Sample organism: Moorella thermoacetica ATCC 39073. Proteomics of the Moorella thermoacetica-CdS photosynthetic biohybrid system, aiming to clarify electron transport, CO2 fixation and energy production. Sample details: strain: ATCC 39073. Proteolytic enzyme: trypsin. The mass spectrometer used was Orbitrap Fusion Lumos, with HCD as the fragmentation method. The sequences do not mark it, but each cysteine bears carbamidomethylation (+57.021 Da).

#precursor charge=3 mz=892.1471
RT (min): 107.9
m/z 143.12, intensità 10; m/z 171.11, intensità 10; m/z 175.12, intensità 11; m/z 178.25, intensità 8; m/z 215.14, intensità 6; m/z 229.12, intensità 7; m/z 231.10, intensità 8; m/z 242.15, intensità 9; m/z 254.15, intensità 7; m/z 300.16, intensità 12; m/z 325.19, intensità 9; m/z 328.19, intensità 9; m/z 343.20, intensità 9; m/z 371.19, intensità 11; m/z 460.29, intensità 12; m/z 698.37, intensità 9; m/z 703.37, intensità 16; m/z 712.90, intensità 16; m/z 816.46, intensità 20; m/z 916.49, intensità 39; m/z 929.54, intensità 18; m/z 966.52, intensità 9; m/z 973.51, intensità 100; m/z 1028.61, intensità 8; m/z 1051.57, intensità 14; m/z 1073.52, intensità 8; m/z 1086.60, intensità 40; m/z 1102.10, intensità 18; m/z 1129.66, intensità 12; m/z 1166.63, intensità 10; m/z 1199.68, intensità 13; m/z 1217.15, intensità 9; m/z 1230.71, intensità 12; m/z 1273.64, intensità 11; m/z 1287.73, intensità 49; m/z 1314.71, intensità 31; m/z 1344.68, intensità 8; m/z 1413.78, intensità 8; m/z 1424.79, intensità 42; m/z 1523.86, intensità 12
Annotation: 175.12 [y1] | 703.37 [y6] | 816.46 [y7] | 929.54 [y8] | 1028.61 [y9] | 1129.66 [y10] | 1230.71 [y11] | 1287.73 [y12] | 1424.79 [y13] | 712.90 [y13(2+)] | 1523.86 [y14] | 966.52 [y17(2+)] | 1051.57 [y19(2+)] | 1102.10 [y20(2+)] | 1166.63 [y21(2+)] | 1217.15 [y22(2+)] | 242.15 [b3] | 343.20 [b4] | 325.19 [b4-H2O] | 215.14 [LT internal] | 231.10 [TE internal]
Candidates, best first:
#1 AGLTETGINFFVHGTTVIINALTER [0.99]
Modifications: none
Molecular formula: C120H192N32O37
Share of listed intensity explained: 47%
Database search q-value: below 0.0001
Observed mass: 2673.419 Da
Residues the ladder does not order: A1-L3, G7-I8, N9-F11, N20-E24
Looks chimeric with: GLEAVDLLGPLMDAITR/2 at m/z 892.48, with 171.11 [b2] | 300.16 [b3] | 371.19 [b4] | 460.29 [y4] | 698.37 [b7] | 916.49 [y8] | 973.51 [y9] | 1086.60 [y10] | 1199.68 [y11] | 1314.71 [y12] | 1413.78 [y13]